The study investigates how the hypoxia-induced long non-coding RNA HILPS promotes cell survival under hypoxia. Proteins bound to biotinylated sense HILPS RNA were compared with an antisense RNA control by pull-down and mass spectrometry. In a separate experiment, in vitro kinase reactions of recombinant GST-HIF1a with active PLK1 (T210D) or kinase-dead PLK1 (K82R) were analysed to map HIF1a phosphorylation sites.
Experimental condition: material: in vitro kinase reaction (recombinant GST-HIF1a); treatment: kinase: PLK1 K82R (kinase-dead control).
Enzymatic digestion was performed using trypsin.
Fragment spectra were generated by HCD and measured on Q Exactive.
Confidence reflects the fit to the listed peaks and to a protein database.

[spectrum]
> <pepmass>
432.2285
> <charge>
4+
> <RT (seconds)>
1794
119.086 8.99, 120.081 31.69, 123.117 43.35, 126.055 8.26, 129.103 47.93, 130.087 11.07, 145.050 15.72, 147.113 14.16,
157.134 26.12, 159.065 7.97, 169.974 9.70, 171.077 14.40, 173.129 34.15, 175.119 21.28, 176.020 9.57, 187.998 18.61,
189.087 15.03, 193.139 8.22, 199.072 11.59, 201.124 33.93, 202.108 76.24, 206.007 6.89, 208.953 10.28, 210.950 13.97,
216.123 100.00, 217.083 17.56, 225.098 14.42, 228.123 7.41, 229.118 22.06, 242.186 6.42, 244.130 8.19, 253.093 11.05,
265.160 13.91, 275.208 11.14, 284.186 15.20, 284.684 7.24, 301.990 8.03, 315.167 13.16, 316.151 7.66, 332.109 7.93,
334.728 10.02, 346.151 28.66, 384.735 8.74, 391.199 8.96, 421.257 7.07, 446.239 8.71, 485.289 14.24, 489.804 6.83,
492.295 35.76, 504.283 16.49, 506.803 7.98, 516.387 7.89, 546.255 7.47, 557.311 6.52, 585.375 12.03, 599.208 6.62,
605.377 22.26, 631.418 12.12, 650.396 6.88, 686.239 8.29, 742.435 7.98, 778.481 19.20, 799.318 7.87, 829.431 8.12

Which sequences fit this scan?
VESEDTSSLFDKLKK (confident)

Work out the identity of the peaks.
120.081 imm. F, 129.103 y1-H2O, 130.087 y1-NH3, 147.113 y1, 201.124 a2, 229.118 b2, 275.208 y2, 316.151 b3, 489.804 y8 2+, 516.387 y4, 631.418 y5, 778.481 y6